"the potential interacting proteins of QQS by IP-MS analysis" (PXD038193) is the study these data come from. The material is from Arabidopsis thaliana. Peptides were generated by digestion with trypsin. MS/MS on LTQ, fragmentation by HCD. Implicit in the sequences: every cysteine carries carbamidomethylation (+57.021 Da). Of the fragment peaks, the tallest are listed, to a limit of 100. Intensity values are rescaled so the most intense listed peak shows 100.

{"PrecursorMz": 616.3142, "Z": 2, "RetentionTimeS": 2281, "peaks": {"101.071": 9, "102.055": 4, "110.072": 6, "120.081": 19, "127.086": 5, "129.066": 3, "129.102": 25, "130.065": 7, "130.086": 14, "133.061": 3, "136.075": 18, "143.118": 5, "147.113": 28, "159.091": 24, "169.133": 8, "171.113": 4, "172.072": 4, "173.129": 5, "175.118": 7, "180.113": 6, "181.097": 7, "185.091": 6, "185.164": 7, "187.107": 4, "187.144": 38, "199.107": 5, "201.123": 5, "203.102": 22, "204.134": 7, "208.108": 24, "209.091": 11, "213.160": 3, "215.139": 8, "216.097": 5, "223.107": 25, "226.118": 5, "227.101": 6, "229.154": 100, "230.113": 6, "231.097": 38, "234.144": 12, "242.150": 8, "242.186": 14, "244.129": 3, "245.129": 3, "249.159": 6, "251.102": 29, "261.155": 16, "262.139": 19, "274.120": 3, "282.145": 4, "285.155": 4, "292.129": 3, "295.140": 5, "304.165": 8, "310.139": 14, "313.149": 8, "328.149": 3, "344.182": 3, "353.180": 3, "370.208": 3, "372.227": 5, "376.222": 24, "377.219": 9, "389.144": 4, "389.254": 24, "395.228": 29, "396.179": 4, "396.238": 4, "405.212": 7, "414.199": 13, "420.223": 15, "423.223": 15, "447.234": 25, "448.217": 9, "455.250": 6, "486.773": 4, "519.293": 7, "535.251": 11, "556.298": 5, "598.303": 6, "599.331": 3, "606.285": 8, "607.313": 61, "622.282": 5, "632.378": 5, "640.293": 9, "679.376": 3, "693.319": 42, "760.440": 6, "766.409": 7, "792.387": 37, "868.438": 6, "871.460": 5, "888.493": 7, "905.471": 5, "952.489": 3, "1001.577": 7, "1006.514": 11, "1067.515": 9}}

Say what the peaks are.
147.113 → y1
262.139 → y2
448.217 → y3
535.251 → y4
606.285 → y5
693.319 → y6
792.387 → y7
905.471 → y8
1006.514 → y9
226.118 → b2
129.102 → y1-H2O
130.086 → y1-NH3
244.129 → y2-H2O
208.108 → b2-H2O
209.091 → b2-NH3
310.139 → b3-NH3
423.223 → b4-NH3
679.376 → b7-H2O
766.409 → b8-H2O
952.489 → b9-H2O
1067.515 → b10-H2O
101.071 → a1
607.313 → prec-H2O++
389.144 → internal SWD
159.091 → immonium W

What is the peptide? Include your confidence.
{"QPTIVSASWDK": 0.90}